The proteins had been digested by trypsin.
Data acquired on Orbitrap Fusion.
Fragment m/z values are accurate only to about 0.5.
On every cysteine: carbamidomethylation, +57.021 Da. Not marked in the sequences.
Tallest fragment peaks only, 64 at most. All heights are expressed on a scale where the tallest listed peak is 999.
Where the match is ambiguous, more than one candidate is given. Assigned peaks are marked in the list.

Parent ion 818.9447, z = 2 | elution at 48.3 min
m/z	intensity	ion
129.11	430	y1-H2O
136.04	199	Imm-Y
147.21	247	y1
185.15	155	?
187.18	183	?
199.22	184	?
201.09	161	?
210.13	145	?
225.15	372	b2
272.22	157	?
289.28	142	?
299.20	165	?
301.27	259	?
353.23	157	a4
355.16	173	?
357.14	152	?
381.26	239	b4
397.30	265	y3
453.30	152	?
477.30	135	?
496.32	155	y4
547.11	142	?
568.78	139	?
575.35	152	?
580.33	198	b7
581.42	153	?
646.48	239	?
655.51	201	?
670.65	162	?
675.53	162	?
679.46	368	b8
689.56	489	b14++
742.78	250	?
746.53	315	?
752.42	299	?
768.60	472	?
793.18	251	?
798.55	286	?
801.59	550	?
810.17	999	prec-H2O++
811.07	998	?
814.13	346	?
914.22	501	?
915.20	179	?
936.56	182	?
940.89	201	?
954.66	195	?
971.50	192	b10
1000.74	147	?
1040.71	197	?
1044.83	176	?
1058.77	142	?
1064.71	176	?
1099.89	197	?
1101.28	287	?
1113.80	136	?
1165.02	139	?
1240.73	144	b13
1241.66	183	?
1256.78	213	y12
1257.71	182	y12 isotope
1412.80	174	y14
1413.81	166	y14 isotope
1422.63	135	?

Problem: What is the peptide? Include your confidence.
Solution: HSGVGAAVEYAVVHLK (prob. 99%)

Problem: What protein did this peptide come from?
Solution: Beta carbonic anhydrase 4 (BCA4, Q94CE4), residues 145 to 160 (shared; other genes: 2).

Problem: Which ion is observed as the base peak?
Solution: The m/z 810.17 peak is prec-H2O++, meaning the whole peptide after loss of water.

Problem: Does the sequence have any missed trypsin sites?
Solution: Zero.